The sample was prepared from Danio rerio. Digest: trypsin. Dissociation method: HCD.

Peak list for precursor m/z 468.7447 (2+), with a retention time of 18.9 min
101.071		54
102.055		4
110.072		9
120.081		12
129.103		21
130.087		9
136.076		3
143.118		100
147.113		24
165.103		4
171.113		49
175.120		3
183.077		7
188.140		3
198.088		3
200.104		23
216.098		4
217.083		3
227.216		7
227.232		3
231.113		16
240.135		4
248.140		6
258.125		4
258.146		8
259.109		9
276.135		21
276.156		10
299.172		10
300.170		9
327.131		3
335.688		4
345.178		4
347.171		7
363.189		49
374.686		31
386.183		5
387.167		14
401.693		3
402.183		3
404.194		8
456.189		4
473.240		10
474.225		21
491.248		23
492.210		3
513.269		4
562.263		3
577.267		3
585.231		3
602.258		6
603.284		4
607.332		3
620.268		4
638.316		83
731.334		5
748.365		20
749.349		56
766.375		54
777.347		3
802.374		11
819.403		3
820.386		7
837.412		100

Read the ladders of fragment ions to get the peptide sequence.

A neutral mass of 935.475 Da follows from the precursor at m/z 468.7447 with charge 2+.

y series (read from the C-terminus; start 19.018, water plus a proton):
y1 147.113: +128.095 = K
y2 276.156: +129.043 = E
y3 363.189: +87.033 = S
y4 491.248: +128.059 = Q
y5 638.316: +147.068 = F
y6 766.375: +128.059 = Q
y7 837.412: +71.037 = A
From the end of the y ladder to the whole peptide (MH+): 99.07 = V

b ions, from the N-terminus, starting at a proton (1.007):
b2 171.113: +170.106 = a gap that may be A + V, or G + L/I (this step gives no order)
b3 299.172: +128.059 = Q

Matched peptide: VAQFQSEK. Calculated mass: 935.471 Da.

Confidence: secure
Peaks accounted for:
147.113	y1
276.156	y2
363.189	y3
491.248	y4
638.316	y5
766.375	y6
837.412	y7
171.113	b2
299.172	b3
129.103	y1-H2O
130.087	y1-NH3
258.146	y2-H2O
345.178	y3-H2O
473.240	y4-H2O
474.225	y4-NH3
748.365	y6-H2O
749.349	y6-NH3
374.686	y6-H2O²⁺
819.403	y7-H2O
820.386	y7-NH3
143.118	a2
198.088	int(QS-H2O)
200.104	int(AQ)
216.098	int(QS)
217.083	int(SE)
248.140	int(QF-CO)
276.135	int(QF)
347.171	int(AQF)
404.194	int(QFQ)
492.210	int(FQSE)
101.071	imm. Q
102.055	imm. E
120.081	imm. F